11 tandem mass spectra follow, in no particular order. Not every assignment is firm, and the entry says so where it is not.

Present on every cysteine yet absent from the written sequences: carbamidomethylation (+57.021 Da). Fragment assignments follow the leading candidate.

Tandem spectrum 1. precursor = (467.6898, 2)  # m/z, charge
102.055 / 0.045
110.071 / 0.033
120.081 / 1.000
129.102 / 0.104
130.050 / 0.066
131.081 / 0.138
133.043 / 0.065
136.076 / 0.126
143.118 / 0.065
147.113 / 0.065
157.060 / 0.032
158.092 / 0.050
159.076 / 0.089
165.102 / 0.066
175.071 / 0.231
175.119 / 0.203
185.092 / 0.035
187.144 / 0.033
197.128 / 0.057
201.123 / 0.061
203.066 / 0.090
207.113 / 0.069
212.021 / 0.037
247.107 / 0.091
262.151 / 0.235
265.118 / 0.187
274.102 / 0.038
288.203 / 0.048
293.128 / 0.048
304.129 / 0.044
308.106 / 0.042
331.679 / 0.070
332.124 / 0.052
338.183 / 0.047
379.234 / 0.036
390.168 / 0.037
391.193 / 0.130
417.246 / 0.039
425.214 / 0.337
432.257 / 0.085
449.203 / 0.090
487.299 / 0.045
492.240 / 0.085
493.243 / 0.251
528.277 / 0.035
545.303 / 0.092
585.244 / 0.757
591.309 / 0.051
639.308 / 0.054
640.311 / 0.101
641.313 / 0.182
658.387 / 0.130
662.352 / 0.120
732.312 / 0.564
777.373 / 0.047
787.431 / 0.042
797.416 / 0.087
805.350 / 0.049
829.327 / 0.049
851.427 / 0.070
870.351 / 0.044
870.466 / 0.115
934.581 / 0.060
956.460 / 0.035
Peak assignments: 175.119: y1 +R; 262.151: y2 +S; 425.214: y3 +Y; 585.244: y4 +C; 293.128: y4 2+; 732.312: y5 +F; 203.066: b2 +DS; 158.092: y1-NH3; 332.124: b3-H2O; 175.071: a2; 308.106: int(FC); 120.081: imm. F; 133.043: imm. C(cam); 136.076: imm. Y
Ranking:
#1 DSFCYSR: 98%

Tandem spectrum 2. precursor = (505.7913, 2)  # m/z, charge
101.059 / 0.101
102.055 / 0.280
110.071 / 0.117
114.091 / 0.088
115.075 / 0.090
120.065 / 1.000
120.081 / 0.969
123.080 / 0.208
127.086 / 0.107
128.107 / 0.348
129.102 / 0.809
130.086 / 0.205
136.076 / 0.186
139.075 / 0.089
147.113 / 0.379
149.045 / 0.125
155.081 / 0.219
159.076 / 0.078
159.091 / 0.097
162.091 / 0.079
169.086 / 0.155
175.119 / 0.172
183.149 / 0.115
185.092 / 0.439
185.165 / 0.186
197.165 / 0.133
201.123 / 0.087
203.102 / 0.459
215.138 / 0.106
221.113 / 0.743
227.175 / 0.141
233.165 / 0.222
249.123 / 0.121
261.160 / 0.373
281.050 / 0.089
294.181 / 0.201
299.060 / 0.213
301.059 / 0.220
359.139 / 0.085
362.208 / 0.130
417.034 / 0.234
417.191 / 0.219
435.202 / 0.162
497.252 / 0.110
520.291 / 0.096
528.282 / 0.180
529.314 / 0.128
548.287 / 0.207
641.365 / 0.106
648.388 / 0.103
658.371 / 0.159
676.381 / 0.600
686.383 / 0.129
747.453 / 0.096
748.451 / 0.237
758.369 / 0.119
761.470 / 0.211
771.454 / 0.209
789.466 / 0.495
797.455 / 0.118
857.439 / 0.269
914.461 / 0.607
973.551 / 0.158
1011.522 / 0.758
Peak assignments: 120.065: y1 +T; 221.113: y2 +T; 529.314: b4; 676.381: b5 +F; 789.466: b6 +I; 102.055: y1-H2O; 203.102: y2-H2O; 658.371: b5-H2O; 771.454: b6-H2O; 648.388: a5; 761.470: a6; 362.208: int(TFI); 417.191: int(WTF-H2O); 435.202: int(WTF); 548.287: int(IWTF); 120.081: imm. F; 159.091: imm. W
Ranking:
#1 KIWTFITT as its M+1 isotope: 95%

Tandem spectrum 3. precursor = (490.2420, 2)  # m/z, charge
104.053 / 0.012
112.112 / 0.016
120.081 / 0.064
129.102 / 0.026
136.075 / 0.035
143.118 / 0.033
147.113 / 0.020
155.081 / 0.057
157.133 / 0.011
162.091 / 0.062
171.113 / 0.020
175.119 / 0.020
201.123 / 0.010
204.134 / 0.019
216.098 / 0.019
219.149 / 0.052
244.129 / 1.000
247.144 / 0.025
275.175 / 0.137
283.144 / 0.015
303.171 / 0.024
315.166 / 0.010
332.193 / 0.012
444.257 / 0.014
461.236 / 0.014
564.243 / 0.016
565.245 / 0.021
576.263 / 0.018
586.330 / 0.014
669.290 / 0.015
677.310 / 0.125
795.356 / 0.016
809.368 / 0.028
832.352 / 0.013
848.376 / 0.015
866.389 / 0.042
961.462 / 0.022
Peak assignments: -
Ranking: unidentified

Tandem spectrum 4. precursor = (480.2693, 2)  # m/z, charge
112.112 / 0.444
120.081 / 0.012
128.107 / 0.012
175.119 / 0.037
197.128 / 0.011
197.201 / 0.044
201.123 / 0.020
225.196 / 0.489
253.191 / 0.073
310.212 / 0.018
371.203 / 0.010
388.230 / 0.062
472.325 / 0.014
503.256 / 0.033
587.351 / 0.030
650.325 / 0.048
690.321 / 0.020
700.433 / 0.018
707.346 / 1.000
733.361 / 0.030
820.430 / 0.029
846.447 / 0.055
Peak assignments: 175.119: y1 +R; 388.230: y3 +NV; 503.256: y4 +D; 650.325: y5 +F; 707.346: y6 +G; 820.430: y7 +I; 253.191: b2 +[Delta:H(2)C(2)]-II; 310.212: b3 +G; 371.203: y3-NH3; 690.321: y6-NH3; 112.112: a1; 225.196: a2; 120.081: imm. F
Ranking:
#1 [Delta:H(2)C(2)]-IIGFDNVR: 85%

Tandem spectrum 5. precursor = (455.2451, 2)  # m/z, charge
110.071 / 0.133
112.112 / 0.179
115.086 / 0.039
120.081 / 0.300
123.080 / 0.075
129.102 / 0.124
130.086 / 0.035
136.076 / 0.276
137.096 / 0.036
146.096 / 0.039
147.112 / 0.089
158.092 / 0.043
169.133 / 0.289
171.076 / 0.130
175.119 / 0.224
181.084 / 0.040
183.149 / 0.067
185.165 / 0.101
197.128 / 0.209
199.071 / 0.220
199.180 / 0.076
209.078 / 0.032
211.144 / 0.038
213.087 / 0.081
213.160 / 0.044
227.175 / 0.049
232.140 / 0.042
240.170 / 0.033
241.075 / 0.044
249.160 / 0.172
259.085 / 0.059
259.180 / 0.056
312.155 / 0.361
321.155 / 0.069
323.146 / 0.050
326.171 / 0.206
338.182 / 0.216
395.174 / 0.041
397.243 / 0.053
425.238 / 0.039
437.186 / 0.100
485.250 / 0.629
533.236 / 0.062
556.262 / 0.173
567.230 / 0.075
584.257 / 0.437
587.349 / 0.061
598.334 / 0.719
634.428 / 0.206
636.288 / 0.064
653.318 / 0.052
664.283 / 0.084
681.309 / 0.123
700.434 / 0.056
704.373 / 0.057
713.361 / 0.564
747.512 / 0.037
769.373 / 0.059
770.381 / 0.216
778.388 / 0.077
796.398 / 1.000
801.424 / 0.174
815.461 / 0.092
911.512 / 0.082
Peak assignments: 175.119: y1 +R; 338.182: y2 +Y; 485.250: y3 +F; 598.334: y4 +L; 713.361: y5 +D; 770.381: y6 +G; 197.128: b2 +[Delta:H(2)C(2)]-LG; 312.155: b3 +D; 425.238: b4 +L; 158.092: y1-NH3; 321.155: y2-NH3; 112.112: a1; 169.133: a2; 397.243: a4; 120.081: imm. F; 136.076: imm. Y
Ranking:
#1 [Delta:H(2)C(2)]-LGDLFYR: 65%

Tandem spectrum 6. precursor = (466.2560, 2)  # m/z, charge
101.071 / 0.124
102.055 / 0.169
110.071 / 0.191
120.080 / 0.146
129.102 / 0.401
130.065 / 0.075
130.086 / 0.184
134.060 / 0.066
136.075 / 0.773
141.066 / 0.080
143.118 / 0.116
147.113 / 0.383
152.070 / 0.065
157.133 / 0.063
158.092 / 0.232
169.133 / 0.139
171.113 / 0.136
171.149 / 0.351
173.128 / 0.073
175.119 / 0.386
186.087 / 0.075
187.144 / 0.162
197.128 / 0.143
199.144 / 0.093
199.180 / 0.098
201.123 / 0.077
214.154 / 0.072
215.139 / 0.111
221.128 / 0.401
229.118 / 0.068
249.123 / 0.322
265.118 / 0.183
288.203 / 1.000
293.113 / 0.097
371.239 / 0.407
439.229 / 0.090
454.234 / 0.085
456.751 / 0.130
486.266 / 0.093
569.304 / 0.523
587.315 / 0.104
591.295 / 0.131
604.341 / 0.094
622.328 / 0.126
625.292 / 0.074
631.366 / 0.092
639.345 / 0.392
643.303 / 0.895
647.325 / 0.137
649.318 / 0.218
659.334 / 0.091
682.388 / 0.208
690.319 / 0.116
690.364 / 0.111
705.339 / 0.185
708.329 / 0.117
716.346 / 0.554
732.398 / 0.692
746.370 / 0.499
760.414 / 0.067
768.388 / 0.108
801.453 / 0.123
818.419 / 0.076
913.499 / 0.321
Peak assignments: 175.119: y1 +R; 288.203: y2 +L; 801.453: y6; 643.303: b5; 158.092: y1-NH3; 625.292: b5-H2O; 102.055: a1; 456.751: precursor-H2O 2+
Ranking:
#1 ERELDLR as its M+1 isotope: 60%
#2 ITRDRDR: 20%
The evidence is split between these peptides.

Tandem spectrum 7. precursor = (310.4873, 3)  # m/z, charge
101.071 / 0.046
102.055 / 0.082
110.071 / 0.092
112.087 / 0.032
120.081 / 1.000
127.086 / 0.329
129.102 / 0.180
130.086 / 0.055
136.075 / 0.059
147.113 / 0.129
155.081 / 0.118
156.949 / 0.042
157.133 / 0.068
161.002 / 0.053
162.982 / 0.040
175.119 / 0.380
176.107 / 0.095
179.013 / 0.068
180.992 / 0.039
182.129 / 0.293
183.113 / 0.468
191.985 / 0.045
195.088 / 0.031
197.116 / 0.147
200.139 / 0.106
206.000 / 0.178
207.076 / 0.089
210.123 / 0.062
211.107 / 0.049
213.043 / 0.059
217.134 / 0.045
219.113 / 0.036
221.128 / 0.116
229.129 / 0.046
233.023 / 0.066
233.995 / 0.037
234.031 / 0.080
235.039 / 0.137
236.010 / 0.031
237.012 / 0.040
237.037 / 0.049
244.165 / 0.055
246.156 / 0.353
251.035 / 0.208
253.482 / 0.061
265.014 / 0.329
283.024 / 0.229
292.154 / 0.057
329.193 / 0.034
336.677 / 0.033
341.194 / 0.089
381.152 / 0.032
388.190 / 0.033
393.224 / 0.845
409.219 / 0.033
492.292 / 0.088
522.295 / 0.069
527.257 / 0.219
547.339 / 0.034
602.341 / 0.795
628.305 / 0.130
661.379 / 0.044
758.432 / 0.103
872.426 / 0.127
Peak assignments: 147.113: y1 +K; 341.194: y3 +GH; 527.257: y5 +GQ[Deamidated]; 628.305: y6 +T; 388.190: y7 2+ +F; 872.426: y8 +P; 155.081: b2 +GP; 129.102: y1-H2O; 130.086: y1-NH3; 127.086: a2; 381.152: int(GQ[Deamidated]GH); 110.071: imm. H; 120.081: imm. F
Ranking:
#1 GPFTGQ[Deamidated]GHK: 85%

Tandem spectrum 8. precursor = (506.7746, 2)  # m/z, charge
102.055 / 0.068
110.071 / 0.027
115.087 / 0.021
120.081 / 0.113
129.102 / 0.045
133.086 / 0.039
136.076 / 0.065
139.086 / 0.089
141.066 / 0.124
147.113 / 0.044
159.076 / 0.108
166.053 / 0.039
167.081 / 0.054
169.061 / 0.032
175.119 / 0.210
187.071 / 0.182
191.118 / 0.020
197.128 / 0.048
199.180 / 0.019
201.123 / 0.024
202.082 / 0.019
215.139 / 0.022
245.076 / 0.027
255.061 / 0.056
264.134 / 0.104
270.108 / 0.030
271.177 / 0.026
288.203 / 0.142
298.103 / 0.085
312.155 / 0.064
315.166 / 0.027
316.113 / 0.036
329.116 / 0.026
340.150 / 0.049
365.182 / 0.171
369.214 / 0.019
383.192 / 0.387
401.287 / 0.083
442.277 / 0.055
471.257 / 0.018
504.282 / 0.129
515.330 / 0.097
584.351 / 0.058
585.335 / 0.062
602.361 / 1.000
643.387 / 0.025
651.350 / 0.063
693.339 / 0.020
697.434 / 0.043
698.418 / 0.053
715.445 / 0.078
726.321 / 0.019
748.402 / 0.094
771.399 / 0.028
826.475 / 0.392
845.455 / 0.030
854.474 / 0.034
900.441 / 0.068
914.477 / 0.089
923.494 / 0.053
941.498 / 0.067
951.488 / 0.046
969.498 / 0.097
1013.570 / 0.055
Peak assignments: 175.119: y1 +R; 288.203: y2 +I; 401.287: y3 +I; 515.330: y4 +N; 602.361: y5 +S; 715.445: y6 +I; 826.475: y7 +E[Dehydrated]; 941.498: y8 +D; 471.257: y8 2+; 187.071: b2 +AD; 298.103: b3 +E[Dehydrated]; 271.177: y2-NH3; 584.351: y5-H2O; 585.335: y5-NH3; 697.434: y6-H2O; 698.418: y6-NH3; 923.494: y8-H2O; 169.061: b2-H2O; 159.076: a2; 270.108: a3; 201.123: int(IS); 202.082: int(SN); 312.155: int(E[Dehydrated]IS); 315.166: int(ISN); 340.150: int(DE[Dehydrated]I)
Ranking:
#1 ADE[Dehydrated]ISNIIR: 90%

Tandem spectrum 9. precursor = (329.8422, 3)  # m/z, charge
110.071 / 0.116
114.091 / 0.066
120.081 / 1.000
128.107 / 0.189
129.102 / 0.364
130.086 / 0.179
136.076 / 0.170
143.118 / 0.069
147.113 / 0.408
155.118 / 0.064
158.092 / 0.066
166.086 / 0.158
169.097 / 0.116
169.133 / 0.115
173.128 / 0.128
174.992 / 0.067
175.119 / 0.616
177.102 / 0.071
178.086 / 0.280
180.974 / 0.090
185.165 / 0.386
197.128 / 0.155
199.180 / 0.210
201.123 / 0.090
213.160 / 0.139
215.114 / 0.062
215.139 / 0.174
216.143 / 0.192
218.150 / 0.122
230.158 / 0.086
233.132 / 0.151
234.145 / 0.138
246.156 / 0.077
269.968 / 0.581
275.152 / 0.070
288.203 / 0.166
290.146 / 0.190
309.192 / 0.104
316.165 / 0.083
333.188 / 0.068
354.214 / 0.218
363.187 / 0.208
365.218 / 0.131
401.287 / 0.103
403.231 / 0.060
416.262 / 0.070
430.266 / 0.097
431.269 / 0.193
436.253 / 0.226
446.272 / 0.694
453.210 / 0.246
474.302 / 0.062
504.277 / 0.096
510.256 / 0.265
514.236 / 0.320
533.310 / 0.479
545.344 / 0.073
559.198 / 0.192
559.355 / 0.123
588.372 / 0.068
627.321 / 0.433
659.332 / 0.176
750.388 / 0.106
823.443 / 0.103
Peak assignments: 175.119: y1 +R; 290.146: y2 +D; 514.236: y4 +SH; 627.321: y5 +L; 158.092: y1-NH3; 823.443: y7-CH4SO; 110.071: imm. H
Ranking:
#1 VM[Oxidation]ILSHDR as its M+1 isotope: 55%

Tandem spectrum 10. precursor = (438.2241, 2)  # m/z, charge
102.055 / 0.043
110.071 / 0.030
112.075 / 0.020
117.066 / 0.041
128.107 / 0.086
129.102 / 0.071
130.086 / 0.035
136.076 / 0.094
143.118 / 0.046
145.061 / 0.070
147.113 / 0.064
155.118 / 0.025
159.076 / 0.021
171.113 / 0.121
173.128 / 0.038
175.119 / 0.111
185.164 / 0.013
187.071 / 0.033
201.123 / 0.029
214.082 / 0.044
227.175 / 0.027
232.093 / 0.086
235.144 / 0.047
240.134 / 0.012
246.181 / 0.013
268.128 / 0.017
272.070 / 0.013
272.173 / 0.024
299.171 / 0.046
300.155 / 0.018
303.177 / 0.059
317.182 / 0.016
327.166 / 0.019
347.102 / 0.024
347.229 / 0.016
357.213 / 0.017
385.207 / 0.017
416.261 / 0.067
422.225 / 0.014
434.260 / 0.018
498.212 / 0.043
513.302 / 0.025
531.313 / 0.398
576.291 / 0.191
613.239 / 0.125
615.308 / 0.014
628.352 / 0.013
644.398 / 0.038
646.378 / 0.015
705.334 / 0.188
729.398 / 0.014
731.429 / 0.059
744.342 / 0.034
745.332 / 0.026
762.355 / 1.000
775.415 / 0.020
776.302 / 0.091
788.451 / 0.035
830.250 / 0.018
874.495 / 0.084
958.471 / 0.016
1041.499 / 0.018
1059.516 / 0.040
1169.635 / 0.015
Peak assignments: 175.119: y1 +R; 303.177: y2 +Q; 416.261: y3 +I; 576.291: y4 +C; 705.334: y5 +E; 762.355: y6 +G; 171.113: b2 +IG; 300.155: b3 +E; 744.342: y6-H2O; 745.332: y6-NH3; 143.118: a2; 159.076: int(GE-CO); 187.071: int(GE); 347.102: int(GEC); 102.055: imm. E
Ranking:
#1 IGECIQR: 99%

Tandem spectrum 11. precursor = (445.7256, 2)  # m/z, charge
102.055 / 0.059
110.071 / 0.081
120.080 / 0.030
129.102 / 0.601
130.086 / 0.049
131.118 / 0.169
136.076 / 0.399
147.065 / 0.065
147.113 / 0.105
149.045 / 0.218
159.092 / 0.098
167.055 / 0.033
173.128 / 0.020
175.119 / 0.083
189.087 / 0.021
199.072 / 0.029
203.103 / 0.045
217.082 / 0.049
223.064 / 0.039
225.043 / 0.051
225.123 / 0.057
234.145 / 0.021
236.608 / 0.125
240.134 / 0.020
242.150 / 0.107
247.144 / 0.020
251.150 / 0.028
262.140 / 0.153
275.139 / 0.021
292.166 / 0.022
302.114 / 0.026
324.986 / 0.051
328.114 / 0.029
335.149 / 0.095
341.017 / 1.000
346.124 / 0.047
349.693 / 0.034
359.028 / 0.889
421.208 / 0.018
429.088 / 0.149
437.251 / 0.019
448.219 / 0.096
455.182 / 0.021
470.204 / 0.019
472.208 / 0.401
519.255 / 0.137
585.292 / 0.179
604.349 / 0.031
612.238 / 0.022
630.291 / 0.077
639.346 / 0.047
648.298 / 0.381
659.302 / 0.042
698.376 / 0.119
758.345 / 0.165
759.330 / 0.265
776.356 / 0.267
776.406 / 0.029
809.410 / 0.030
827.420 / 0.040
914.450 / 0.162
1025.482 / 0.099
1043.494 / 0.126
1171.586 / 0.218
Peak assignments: 147.113: y1 +K; 262.140: y2 +D; 448.219: y3 +W; 519.255: y4 +A; 648.298: y5 +E; 776.356: y6 +Q; 242.150: b2 +IQ; 129.102: y1-H2O; 130.086: y1-NH3; 630.291: y5-H2O; 758.345: y6-H2O; 759.330: y6-NH3; 225.123: b2-NH3; 102.055: imm. E; 159.092: imm. W
Ranking:
#1 IQEAWDK as its M+1 isotope: 99%

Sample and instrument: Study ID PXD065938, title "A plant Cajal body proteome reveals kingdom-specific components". The specimen is from Nicotiana benthamiana. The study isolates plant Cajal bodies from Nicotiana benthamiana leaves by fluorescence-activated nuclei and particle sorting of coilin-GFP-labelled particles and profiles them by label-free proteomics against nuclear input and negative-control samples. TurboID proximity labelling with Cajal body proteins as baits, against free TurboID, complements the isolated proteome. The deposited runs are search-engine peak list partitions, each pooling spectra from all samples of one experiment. Formaldehyde-fixed leaves; FANS then FAPS of CoilinA-GFP particles, ultracentrifugation; or TurboID biotin labelling with streptavidin enrichment. SDS-PAGE in-gel digestion, C18 StageTips; nanoLC-MS/MS on Exploris 480 (top20 HCD) or Q Exactive HF (top7). Protease: trypsin. Peaks come from MaxQuant's processed lists, in which most multiply charged fragments are given as 1+.